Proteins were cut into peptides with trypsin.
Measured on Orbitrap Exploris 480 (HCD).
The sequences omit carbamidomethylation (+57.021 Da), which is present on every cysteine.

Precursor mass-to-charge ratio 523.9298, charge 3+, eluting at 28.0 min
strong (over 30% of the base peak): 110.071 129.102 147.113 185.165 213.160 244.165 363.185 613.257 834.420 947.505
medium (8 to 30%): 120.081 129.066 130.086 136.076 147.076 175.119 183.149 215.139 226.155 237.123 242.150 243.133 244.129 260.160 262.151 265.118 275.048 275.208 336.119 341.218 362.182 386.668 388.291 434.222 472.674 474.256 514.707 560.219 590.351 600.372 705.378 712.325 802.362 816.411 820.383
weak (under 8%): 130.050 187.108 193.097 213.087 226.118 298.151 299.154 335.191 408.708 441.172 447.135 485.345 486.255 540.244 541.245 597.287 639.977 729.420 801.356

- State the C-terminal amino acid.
  Lysine [K].

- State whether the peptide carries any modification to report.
  No modification to report.

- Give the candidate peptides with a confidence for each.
  ATHSTDVEEDKIPK
P(correct): 0.99
Also possible: none close

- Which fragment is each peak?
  [(110.071, "imm. H"), (129.102, "y1-H2O"), (130.086, "y1-NH3"), (147.113, "y1"), (226.155, "y2-H2O"), (244.165, "y2"), (485.345, "y4"), (600.372, "y5"), (613.257, "b6"), (712.325, "b7"), (729.420, "y6")]

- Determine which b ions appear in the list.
  b6 and b7.

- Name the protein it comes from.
  S-arrestin (SAG, P08168), residues 153 to 166.